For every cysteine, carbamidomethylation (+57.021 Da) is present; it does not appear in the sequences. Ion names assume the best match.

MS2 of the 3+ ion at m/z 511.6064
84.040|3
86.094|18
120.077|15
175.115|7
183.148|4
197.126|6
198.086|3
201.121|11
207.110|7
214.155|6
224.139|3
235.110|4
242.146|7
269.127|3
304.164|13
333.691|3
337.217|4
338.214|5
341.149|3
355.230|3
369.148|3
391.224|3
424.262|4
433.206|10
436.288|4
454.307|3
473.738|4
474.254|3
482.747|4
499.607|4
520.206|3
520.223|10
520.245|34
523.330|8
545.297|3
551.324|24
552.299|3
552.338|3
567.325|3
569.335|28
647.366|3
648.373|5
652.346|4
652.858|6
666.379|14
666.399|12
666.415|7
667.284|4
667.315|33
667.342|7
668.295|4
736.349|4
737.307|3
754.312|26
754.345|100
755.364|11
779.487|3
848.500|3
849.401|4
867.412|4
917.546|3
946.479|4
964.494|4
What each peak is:
304.164 → y2
433.206 → y3
520.245 → y4
667.315 → y5
754.345 → y6
867.412 → y7
964.494 → y8
482.747 → y8^2
242.146 → b2
355.230 → b3
454.307 → b4
569.335 → b5
666.379 → b6
779.487 → b7
737.307 → y6-NH3
849.401 → y7-H2O
946.479 → y8-H2O
473.738 → y8-H2O^2
224.139 → b2-H2O
337.217 → b3-H2O
338.214 → b3-NH3
436.288 → b4-H2O
551.324 → b5-H2O
552.299 → b5-NH3
648.373 → b6-H2O
848.500 → b8-H2O
214.155 → a2
235.110 → int SF
86.094 → imm. L/I
Peptide matches:
#1 QIIVDPLSFSEER	0.99
Mods: none | Elemental formula: C68H109N17O23 | Error: +6.0 ppm | Species: Homo sapiens

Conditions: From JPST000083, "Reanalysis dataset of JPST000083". Sample organism: Homo sapiens. Conditions of this sample: strain: 414C2 induced pluripotent stem cell line; material: cells. Proteins were cut into peptides with trypsin. Instrument of acquisition: TripleTOF 5600.